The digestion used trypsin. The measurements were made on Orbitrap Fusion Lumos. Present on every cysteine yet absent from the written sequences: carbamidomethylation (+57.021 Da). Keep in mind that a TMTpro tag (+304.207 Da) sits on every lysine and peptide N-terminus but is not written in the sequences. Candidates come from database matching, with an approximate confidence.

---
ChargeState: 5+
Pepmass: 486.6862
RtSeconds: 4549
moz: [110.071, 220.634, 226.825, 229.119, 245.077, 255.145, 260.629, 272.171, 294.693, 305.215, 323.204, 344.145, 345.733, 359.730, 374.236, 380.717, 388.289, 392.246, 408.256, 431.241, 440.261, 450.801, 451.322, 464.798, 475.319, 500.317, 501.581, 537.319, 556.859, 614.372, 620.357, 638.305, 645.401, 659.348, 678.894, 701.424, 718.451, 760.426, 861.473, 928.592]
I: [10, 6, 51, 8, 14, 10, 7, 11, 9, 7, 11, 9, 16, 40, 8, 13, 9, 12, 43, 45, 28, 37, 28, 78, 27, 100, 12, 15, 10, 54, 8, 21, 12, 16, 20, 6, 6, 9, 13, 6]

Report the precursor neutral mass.
2428.395 Da [(m/z − 1.00728) × 5].

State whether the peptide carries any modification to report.
No modification to report.

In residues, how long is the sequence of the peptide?
The peptide is 17 residues long.

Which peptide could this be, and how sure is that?
RGSLPIALDEVITDGHK
Confidence in the match: very strong

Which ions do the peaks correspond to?
451.322 y1 +K; 294.693 y2^2 +H; 645.401 y3 +G; 323.204 y3^2; 760.426 y4 +D; 380.717 y4^2; 861.473 y5 +T; 431.241 y5^2; 537.319 y7^2 +VI; 659.348 y9^2 +DE; 718.451 b4; 359.730 b4^2; 408.256 b5^2 +P; 928.592 b6 +I; 464.798 b6^2; 500.317 b7^2 +A; 556.859 b8^2 +L; 614.372 b9^2 +D; 678.894 b10^2 +E; 701.424 b4-NH3; 229.119 int(LD); 245.077 int(DE); 344.145 int(DEV); 110.071 imm. H; 305.215 intact tag

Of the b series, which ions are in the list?
b4, b5, b6, b7, b8, b9 and b10.